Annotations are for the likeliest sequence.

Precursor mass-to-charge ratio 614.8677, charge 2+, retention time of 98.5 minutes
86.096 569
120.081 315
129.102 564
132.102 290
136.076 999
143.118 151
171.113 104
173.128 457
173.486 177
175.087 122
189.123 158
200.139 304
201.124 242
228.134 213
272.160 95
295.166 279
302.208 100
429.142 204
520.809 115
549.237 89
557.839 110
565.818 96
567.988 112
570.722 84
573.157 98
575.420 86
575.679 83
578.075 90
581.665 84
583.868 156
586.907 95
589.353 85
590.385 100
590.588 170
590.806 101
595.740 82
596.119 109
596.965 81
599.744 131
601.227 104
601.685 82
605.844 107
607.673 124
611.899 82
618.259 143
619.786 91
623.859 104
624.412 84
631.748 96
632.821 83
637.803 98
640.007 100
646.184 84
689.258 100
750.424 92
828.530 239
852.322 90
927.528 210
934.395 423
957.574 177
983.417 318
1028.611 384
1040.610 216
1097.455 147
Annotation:
| m/z | ion |
|---|---|
| 132.102 | y1 |
| 189.123 | y2 |
| 302.208 | y3 |
| 828.530 | y8 |
| 957.574 | y9 |
| 1028.611 | y10 |
| 201.124 | b2 |
| 272.160 | b3 |
| 927.528 | b9 |
| 1040.610 | b10 |
| 520.809 | b10(2+) |
| 171.113 | y2-18 |
| 173.128 | a2 |
| 86.096 | immonium L/I |
Proposed peptides:
#1 SLAEGLRTVLGL, probability 99%
Modified residues: none
Monoisotopic mass: 1227.7187 Da
Matched intensity: 30%
Backbone bonds with an ion: 6 of 11
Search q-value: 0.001
Protein match: 2'-5'-oligoadenylate synthase 3 (OAS3, Q9Y6K5)
Precursor neutral mass: 1227.721 Da
Order not fixed by the main ion series: S1-L2, G5-V9

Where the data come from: This sample is of Homo sapiens origin. Experimental condition: run type: fraction series; strain: SK-N-MC expressing HLA-A*02:01; material: cells; health: Ewing sarcoma; treatment: interferon gamma; dose: 100 IU/mL; time: 24 h; extract: HLA class I peptides (bb7.2 immunoprecipitation); fraction: 4. These are peptides measured without any protease digest. Acquisition details: instrument Orbitrap Fusion, fragmentation HCD.